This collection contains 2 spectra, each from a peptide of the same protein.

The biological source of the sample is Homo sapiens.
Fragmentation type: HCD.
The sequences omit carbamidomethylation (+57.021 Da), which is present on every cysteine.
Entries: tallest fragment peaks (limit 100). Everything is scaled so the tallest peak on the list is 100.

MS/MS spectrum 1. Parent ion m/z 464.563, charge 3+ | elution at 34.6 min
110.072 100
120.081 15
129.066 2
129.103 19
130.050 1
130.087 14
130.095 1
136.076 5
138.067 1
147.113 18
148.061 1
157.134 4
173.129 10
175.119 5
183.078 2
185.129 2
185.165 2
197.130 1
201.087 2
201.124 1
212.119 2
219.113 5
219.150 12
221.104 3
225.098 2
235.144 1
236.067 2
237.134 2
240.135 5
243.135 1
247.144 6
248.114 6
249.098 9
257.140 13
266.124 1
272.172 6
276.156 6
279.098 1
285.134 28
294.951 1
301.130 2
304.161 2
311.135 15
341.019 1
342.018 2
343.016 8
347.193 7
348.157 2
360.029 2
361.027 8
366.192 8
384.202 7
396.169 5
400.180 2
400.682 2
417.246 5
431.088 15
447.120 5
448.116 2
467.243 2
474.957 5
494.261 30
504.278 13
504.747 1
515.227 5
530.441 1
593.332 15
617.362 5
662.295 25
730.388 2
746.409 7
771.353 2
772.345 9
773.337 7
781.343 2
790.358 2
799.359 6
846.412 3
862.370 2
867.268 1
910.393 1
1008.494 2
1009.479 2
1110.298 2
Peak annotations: 110.072 immonium H, 120.081 immonium F, 129.103 y1-H2O, 130.087 y1-NH3, 136.076 immonium Y, 147.113 y1, 183.078 int AE-H2O, 201.087 int AE, 219.113 int FA, 219.150 int FV-CO, 237.134 int HV, 247.144 int FV, 257.140 a2, 276.156 y2, 279.098 int YD, 285.134 b2, 347.193 y3, 348.157 int FAE, 366.192 b3-H2O, 384.202 b3, 400.180 b6^2, 494.261 y4, 504.747 y8^2, 515.227 int VYDH, 593.332 y5, 662.295 b5, 730.388 y6, 781.343 b6-H2O, 799.359 b6, 1008.494 y8
Assignment: HFVYDHVFAEK [0.99]

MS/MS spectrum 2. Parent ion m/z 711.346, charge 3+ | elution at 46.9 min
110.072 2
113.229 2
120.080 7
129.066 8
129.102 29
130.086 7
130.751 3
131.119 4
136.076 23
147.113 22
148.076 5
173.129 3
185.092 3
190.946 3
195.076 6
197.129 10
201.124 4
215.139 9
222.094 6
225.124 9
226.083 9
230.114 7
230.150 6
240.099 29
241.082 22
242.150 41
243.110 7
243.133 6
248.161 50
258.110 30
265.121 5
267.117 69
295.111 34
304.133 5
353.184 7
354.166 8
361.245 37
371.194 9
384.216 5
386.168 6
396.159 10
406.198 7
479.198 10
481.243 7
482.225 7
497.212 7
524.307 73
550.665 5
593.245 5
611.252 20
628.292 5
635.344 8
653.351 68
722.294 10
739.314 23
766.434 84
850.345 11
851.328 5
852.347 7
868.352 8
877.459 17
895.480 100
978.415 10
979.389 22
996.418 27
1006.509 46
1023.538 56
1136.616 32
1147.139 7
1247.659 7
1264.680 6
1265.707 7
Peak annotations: 129.102 y1-H2O, 130.086 y1-NH3, 136.076 immonium Y, 147.113 y1, 197.129 int LT-H2O, 215.139 int LT, 225.124 int EI-H2O, 230.114 int QE-CO, 230.150 y2-H2O, 240.099 int QE-H2O, 242.150 int QL, 243.110 int NQ, 243.133 int EI, 248.161 y2, 258.110 int QE, 265.121 int YT, 267.117 a2, 295.111 b2, 353.184 int EQL-H2O, 361.245 y3, 371.194 int EQL, 386.168 int QEQ, 396.159 b3, 406.198 int IEY, 479.198 b4-H2O, 497.212 b4, 524.307 y4, 593.245 b5-H2O, 611.252 b5, 635.344 y5-H2O, 653.351 y5, 739.314 b6, 766.434 y6, 850.345 b7-H2O, 851.328 b7-NH3, 868.352 b7, 877.459 y7-H2O, 895.480 y7, 979.389 b8-NH3, 996.418 b8, 1006.509 y8-NH3, 1023.538 y8, 1136.616 y9, 1247.659 y10-NH3, 1264.680 y10
Assignment: MYTTNQEQLQEIEYLTK [0.99]

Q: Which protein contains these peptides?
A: Cerebellar degeneration-related protein 2 (CDR2, Q01850).

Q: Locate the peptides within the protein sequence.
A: MYTTNQEQLQEIEYLTK (52-68), HFVYDHVFAEK (170-180).

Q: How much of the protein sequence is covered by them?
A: Of 454 residues, they cover 28 (6%).